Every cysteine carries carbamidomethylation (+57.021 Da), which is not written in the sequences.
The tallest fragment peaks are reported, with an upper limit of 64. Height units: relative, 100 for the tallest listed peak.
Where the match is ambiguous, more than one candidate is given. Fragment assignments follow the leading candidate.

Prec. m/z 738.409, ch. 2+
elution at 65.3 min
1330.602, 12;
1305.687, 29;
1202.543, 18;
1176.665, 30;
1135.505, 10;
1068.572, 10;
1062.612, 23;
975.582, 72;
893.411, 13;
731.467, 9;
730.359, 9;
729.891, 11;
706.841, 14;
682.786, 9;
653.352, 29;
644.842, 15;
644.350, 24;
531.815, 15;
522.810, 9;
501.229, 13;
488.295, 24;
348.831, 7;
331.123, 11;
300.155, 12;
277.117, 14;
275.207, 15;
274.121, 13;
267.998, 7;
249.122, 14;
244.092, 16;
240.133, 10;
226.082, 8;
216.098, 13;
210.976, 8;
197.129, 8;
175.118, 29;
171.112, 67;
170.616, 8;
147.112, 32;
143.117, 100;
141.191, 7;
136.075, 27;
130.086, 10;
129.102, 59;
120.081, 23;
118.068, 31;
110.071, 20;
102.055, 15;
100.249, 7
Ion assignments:
| m/z | ion |
|---|---|
| 102.055 | Imm-E |
| 120.081 | Imm-F |
| 129.102 | y1-H2O |
| 130.086 | y1-NH3 |
| 143.117 | a2 |
| 147.112 | y1 |
| 171.112 | b2 |
| 216.098 | int. EN-CO |
| 226.082 | int. EN-H2O |
| 244.092 | int. EN |
| 275.207 | y2 |
| 300.155 | b3 |
| 331.123 | int. ENS |
| 488.295 | y8^2+ |
| 501.229 | b5 |
| 522.810 | y9-H2O^2+ |
| 531.815 | y9^2+ |
| 644.350 | y11-H2O^2+ |
| 644.842 | y11-NH3^2+ |
| 653.352 | y11^2+ |
| 729.891 | p-NH3^2+ |
| 731.467 | y6 |
| 975.582 | y8 |
| 1062.612 | y9 |
| 1176.665 | y10 |
| 1305.687 | y11 |
Peptide call: AVENSPFLETLKK [0.99]
Modified residues: none; Monoisotopic mass: 1474.8031 Da; Explained intensity: 69%; Bond coverage: 7 of 12; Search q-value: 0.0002; Order not shown by the fragments: A1-V2, P6-F7, L8-L11

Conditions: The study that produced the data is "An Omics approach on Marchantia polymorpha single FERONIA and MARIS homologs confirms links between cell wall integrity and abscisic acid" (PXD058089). Taxon: Marchantia polymorpha. Conditions of this sample: run type: fraction series; material: thallus with rhizoids; pooled conditions: Tak-1, Tak-2, Mpfer-1, Mpmri-1; extract: strong cation exchange fractionation; fraction: SCX fraction 8. Proteolytic enzyme: trypsin. Acquisition details: instrument Q Exactive Plus, fragmentation HCD.